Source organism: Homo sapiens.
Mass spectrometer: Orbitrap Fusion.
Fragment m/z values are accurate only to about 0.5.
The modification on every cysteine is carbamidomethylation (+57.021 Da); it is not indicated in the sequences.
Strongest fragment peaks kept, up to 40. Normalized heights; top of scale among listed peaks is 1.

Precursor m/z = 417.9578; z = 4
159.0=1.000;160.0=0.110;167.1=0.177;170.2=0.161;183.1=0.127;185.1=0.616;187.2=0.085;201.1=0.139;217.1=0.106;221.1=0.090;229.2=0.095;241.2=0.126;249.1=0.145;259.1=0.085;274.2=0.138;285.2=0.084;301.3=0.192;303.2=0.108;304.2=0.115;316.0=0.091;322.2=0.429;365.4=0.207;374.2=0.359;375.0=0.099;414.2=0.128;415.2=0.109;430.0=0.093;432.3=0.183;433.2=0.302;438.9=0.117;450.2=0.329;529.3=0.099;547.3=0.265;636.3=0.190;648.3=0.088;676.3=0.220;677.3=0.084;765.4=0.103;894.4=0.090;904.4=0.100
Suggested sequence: R[Label:13C(6)15N(4)]K[Label:13C(6)15N(2)]EDEVEEWQHR[Label:13C(6)15N(4)] (confident)
Mods: a heavy SILAC label on R1, a heavy SILAC label on K2 and a heavy SILAC label on R12
Molecular formula: C51[13C]18H105N13[15N]10O24
Bond coverage: 10 of 11
From protein: Ezrin (EZR, P15311)
Precursor neutral mass: 1667.802 Da
Marked peaks: Imm-W = 159.0; y_1-H2O = 167.1; y_1 = 185.1; b_4(2+) = 274.2; b_2-H2O = 285.2; b_2 = 303.2; y_2-H2O = 304.2; y_2 = 322.2; b_3 = 432.3; y_3-NH3 = 433.2; y_6-H2O(2+) = 438.9; y_3 = 450.2; b_4-H2O = 529.3; b_4 = 547.3; y_4 = 636.3; a_5 = 648.3; b_5 = 676.3; b_5 13C = 677.3; y_5 = 765.4; y_6 = 894.4; b_7 = 904.4